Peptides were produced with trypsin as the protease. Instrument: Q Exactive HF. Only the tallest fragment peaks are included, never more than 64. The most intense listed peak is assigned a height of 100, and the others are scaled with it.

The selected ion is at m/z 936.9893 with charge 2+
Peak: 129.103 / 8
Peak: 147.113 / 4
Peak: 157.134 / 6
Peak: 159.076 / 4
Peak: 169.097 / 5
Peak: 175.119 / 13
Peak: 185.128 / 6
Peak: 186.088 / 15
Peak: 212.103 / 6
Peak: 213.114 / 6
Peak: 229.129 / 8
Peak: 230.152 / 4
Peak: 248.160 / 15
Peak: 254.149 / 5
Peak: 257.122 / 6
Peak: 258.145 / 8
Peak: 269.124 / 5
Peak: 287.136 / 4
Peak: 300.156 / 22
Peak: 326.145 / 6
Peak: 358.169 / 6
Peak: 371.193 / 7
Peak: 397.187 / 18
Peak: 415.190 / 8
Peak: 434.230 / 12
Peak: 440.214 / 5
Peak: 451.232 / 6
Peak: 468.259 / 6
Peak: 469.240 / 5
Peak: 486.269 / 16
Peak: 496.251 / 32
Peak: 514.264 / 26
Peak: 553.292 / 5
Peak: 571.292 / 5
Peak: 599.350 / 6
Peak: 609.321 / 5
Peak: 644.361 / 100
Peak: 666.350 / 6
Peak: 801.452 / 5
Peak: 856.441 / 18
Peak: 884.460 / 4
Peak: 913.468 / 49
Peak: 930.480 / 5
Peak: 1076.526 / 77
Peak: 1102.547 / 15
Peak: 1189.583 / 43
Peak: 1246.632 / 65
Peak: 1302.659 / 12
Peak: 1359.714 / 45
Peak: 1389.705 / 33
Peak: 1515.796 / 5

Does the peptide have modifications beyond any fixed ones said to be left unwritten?
No, nothing to report.

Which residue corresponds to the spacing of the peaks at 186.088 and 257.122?
The interval measures 71.034 and matches alanine (A), residue mass 71.037.

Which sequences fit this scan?
AGGATGVIGIYGPDPLADTK - 0.99

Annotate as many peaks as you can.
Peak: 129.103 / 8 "y1-H2O"
Peak: 147.113 / 4 "y1"
Peak: 157.134 / 6 "unknown"
Peak: 159.076 / 4 "int. TG"
Peak: 169.097 / 5 "unknown"
Peak: 175.119 / 13 "unknown"
Peak: 185.128 / 6 "unknown"
Peak: 186.088 / 15 "b3"
Peak: 212.103 / 6 "unknown"
Peak: 213.114 / 6 "unknown"
Peak: 229.129 / 8 "a4"
Peak: 230.152 / 4 "y2-H2O"
Peak: 248.160 / 15 "y2"
Peak: 254.149 / 5 "unknown"
Peak: 257.122 / 6 "b4"
Peak: 258.145 / 8 "int. TGV"
Peak: 269.124 / 5 "unknown"
Peak: 287.136 / 4 "int. GGAT"
Peak: 300.156 / 22 "unknown"
Peak: 326.145 / 6 "unknown"
Peak: 358.169 / 6 "b5"
Peak: 371.193 / 7 "unknown"
Peak: 397.187 / 18 "b6-H2O"
Peak: 415.190 / 8 "b6"
Peak: 434.230 / 12 "y4"
Peak: 440.214 / 5 "unknown"
Peak: 451.232 / 6 "unknown"
Peak: 468.259 / 6 "unknown"
Peak: 469.240 / 5 "unknown"
Peak: 486.269 / 16 "a7"
Peak: 496.251 / 32 "b7-H2O"
Peak: 514.264 / 26 "b7"
Peak: 553.292 / 5 "unknown"
Peak: 571.292 / 5 "unknown"
Peak: 599.350 / 6 "unknown"
Peak: 609.321 / 5 "unknown"
Peak: 644.361 / 100 "y6"
Peak: 666.350 / 6 "b9-H2O"
Peak: 801.452 / 5 "unknown"
Peak: 856.441 / 18 "y8"
Peak: 884.460 / 4 "unknown"
Peak: 913.468 / 49 "y9"
Peak: 930.480 / 5 "unknown"
Peak: 1076.526 / 77 "y10"
Peak: 1102.547 / 15 "unknown"
Peak: 1189.583 / 43 "unknown"
Peak: 1246.632 / 65 "y12"
Peak: 1302.659 / 12 "unknown"
Peak: 1359.714 / 45 "y13"
Peak: 1389.705 / 33 "unknown"
Peak: 1515.796 / 5 "y15"
Another precursor seems to contribute: ALDALSLSGDEATGANIVR (2+, m/z 936.99): 175.12: y1; 185.13: b2; 300.16: b3; 371.19: b4; 801.45: y8; 1102.55: y11; 1189.58: y12; 1302.66: y13; 1389.71: y14